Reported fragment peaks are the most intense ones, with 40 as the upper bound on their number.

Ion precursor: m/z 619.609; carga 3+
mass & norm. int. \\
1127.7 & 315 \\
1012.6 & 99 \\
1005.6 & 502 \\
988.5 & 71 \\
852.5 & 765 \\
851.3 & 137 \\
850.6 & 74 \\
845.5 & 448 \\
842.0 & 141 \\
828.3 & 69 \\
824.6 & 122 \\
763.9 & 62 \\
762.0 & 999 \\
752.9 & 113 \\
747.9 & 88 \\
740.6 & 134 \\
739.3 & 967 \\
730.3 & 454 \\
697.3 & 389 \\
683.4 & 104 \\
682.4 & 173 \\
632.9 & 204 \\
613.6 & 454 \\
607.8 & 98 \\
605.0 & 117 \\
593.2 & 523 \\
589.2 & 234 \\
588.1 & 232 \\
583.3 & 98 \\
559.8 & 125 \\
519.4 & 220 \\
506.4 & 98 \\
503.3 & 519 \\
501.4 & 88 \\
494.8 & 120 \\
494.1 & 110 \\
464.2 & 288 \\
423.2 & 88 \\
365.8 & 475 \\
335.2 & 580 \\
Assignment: (tmt)-TTSYGIC(cam)DHEEC(cam)R
Assignment confidence: near certain, 99%
Modified residues: a TMT 6/10/11-plex tag on the N-terminus, carbamidomethylation on C7 and carbamidomethylation on C12; Monoisotopic mass: 1855.8032 Da; Explained intensity: 84%; Cleavages seen: 11 of 12; Protein match: 40S ribosomal protein S15a (PAPYR_7489, A0ABQ8UJZ8); Observed mass: 1855.805 Da; Specificity: one end was not made by the enzyme; Order not fixed by the main ion series: T2-S3
Interpreted peaks:
- y(2), 335.2
- y(5)(2+), 365.8
- y(6)(2+), 423.2
- y(3), 464.2
- b(3)-H2O, 501.4
- y(7)(2+), 503.3
- b(3), 519.4
- y(8)(2+), 559.8
- y(4), 593.2
- parent-H2O(3+), 613.6
- b(9)(2+), 632.9
- b(4), 682.4
- b(10)(2+), 697.3
- y(5), 730.3
- b(5), 739.3
- b(11)-H2O(2+), 752.9
- b(11)(2+), 762.0
- y(12)(2+), 763.9
- y(6)-NH3, 828.3
- b(12)(2+), 842.0
- y(6), 845.5
- b(6), 852.5
- y(7)-NH3, 988.5
- y(7), 1005.6
- b(7), 1012.6
- b(8), 1127.7

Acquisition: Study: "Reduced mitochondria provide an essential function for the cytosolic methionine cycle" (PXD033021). Sampled organism(s): Paratrimastix pyriformis. Enzymatic digestion was performed using trypsin. Fragmentation: CID; instrument: Orbitrap Fusion. The fragment scans are low resolution (about ±0.5 m/z).